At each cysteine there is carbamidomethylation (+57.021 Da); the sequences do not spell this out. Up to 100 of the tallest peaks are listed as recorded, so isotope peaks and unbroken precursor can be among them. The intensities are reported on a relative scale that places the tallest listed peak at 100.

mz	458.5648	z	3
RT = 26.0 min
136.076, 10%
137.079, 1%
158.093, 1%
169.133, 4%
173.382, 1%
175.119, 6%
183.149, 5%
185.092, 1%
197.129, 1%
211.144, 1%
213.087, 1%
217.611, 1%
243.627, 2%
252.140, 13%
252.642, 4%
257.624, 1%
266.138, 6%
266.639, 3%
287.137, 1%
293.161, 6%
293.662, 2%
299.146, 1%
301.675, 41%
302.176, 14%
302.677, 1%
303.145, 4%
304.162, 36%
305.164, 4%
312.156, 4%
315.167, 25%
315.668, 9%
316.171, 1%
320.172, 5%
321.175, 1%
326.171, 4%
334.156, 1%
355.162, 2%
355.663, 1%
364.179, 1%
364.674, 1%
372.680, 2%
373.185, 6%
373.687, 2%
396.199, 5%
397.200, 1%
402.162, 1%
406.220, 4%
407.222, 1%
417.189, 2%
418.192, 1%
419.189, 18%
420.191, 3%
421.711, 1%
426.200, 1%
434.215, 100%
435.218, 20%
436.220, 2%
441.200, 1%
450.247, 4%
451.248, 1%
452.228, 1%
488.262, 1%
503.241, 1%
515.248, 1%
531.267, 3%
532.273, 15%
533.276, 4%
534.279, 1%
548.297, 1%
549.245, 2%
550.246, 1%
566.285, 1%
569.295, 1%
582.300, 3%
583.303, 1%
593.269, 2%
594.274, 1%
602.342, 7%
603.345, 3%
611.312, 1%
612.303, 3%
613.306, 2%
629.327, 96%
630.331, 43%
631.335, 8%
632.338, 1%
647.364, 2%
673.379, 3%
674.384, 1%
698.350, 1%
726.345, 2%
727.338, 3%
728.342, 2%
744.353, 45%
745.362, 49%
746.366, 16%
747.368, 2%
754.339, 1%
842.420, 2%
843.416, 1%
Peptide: YRNPVDPLDER
Confidence in the match: 0.99
Runners-up: none
Precursor error: -0.7 ppm
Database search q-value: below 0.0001
From protein: Aminopeptidase (pepN, A0A0D8FXE1)
Residues: 705-715
Protein's organism: Ferrimicrobium acidiphilum
Neutral mass: 1372.673 Da
Fragment annotation:
* 136.076 = imm Y
* 137.079 = imm Y isotope
* 158.093 = y1-NH3
* 169.133 = internal-PV-CO
* 175.119 = y1
* 183.149 = internal-PL-CO
* 185.092 = internal-DP-CO
* 197.129 = internal-PV
* 211.144 = internal-PL
* 213.087 = internal-DP
* 217.611 = b3++
* 257.624 = b4-NH3++
* 266.138 = b4++
* 266.639 = b4++ isotope
* 287.137 = y2-NH3
* 303.145 = b2-NH3
* 304.162 = y2
* 305.164 = y2 isotope
* 312.156 = internal-PVD
* 315.167 = y5++
* 315.668 = y5++ isotope
* 316.171 = y5++ 2nd isotope
* 320.172 = b2
* 321.175 = b2 isotope
* 326.171 = internal-DPL
* 364.179 = b6-H2O++
* 364.674 = b6-NH3++
* 372.680 = y6++
* 373.185 = b6++
* 373.687 = b6++ isotope
* 402.162 = y3-NH3
* 406.220 = a3
* 407.222 = a3 isotope
* 417.189 = b3-NH3
* 418.192 = b3-NH3 isotope
* 419.189 = y3
* 420.191 = y3 isotope
* 421.711 = b7++
* 426.200 = internal-NPVD
* 434.215 = b3
* 435.218 = b3 isotope
* 436.220 = b3 2nd isotope
* 441.200 = internal-DPLD
* 515.248 = y4-NH3
* 531.267 = b4
* 532.273 = y4
* 533.276 = y4 isotope
* 534.279 = y4 2nd isotope
* 611.312 = y5-H2O
* 612.303 = y5-NH3
* 613.306 = y5-NH3 isotope
* 629.327 = y5
* 630.331 = y5 isotope
* 631.335 = y5 2nd isotope
* 632.338 = y5 3rd isotope
* 726.345 = y6-H2O
* 744.353 = y6
* 745.362 = b6
* 746.366 = b6 isotope
* 747.368 = b6 2nd isotope
* 842.420 = b7
* 843.416 = b7 isotope

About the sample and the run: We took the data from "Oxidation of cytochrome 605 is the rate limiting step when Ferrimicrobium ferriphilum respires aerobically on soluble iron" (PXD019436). The sample was taken from Ferrimicrobium acidiphilum DSM 19497. Recorded for this sample: strain: DSM 19497; material: cells. Digestion enzyme: trypsin. Recorded with HCD fragmentation (instrument: Orbitrap Fusion).